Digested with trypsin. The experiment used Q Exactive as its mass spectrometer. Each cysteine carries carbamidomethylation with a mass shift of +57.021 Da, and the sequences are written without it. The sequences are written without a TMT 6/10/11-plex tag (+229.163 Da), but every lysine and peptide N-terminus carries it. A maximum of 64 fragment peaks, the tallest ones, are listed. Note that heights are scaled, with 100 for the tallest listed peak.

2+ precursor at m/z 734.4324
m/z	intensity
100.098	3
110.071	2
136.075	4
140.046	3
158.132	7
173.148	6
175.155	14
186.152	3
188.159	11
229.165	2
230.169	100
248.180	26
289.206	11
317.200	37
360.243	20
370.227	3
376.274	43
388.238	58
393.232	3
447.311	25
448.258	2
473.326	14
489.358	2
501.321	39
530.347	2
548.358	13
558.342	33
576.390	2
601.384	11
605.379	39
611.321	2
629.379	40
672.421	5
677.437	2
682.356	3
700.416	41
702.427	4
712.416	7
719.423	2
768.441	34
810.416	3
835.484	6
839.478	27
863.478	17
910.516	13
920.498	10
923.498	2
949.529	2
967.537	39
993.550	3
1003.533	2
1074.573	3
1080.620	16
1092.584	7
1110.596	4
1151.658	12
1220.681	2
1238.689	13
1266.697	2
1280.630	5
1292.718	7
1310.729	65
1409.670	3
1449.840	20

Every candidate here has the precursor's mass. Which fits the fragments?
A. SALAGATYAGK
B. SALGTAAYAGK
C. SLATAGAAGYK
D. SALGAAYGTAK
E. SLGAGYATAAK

D, which is SALGAAYGTAK.

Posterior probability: 99%
Marked peaks:
m/z 136.075: imm Y
m/z 230.169: cleaved tag
m/z 289.206: a_1
m/z 317.200: b_1
m/z 360.243: a_2
m/z 370.227: b_2-H2O
m/z 376.274: y_1
m/z 388.238: b_2
m/z 447.311: y_2
m/z 473.326: a_3
m/z 501.321: b_3
m/z 530.347: y_3-H2O
m/z 548.358: y_3
m/z 558.342: b_4
m/z 601.384: a_5
m/z 605.379: y_4
m/z 629.379: b_5
m/z 672.421: a_6
m/z 700.416: b_6
m/z 768.441: y_5
m/z 835.484: a_7
m/z 839.478: y_6
m/z 863.478: b_7
m/z 910.516: y_7
m/z 920.498: b_8
m/z 949.529: y_8-H2O
m/z 967.537: y_8
m/z 1003.533: b_9-H2O
m/z 1074.573: b_10-H2O
m/z 1080.620: y_9
m/z 1092.584: b_10
m/z 1151.658: y_10